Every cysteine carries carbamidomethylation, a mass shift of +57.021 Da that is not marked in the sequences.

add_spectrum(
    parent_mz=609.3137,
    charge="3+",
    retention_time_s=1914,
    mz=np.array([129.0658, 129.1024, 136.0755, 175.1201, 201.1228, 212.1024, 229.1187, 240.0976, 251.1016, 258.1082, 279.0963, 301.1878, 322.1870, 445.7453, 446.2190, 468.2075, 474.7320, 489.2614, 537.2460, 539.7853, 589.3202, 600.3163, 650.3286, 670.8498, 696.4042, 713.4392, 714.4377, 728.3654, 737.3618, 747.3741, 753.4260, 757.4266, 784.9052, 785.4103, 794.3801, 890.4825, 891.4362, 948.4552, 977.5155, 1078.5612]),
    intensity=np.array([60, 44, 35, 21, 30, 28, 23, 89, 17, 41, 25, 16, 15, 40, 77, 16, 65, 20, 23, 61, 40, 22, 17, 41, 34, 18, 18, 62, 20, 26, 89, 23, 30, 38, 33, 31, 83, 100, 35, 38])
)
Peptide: EQIDYVTSHGPIANGPK
Certainty: probable, 90%
Modified residues: none
Monoisotopic mass: 1824.9006 Da
Precursor error: +10.2 ppm
Share of listed intensity explained: 59%
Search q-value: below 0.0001
Source protein: Enoyl-[acyl-carrier-protein] reductase [NADH] (fabV, A0AAQ0F9U3)
Protein positions: 26-42
Labelled peaks: [(301.1878, "y3+"), (696.4042, "y7+"), (753.4260, "y8+"), (890.4825, "y9+"), (445.7453, "y9++"), (977.5155, "y10+"), (489.2614, "y10++"), (1078.5612, "y11+"), (539.7853, "y11++"), (589.3202, "y12++"), (670.8498, "y13++"), (728.3654, "y14++"), (784.9052, "y15++"), (258.1082, "b2+"), (537.2460, "b9++"), (129.1024, "y1-H2O+"), (240.0976, "b2-H2O+"), (468.2075, "b4-H2O+"), (201.1228, "VT internal"), (229.1187, "ID internal"), (251.1016, "DY-CO internal"), (279.0963, "DY internal"), (136.0755, "imm. Y"), (785.4103, "y15++ isotope")]
Probable co-eluting peptide: VGIGPGSICTTR (2+, m/z 609.32): y1+ 175.1201, y5+ 650.3286, y6+ 737.3618, y7+ 794.3801, y8+ 891.4362, y9+ 948.4552

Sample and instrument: The biological source of the sample is Burkholderia sp. H5.7(2011). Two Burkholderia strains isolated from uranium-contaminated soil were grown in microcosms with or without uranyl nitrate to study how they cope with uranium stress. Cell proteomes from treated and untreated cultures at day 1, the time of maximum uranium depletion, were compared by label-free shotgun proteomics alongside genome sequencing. The sample: strain: SRS-46; genome: SAMN08567954; material: cells; treatment: uranyl nitrate; dose: 1000 µM uranium; time: 1 day; medium: 4 M medium with 0.04% yeast extract. The digest was prepared with trypsin. Measurements were performed with Q Exactive as the instrument.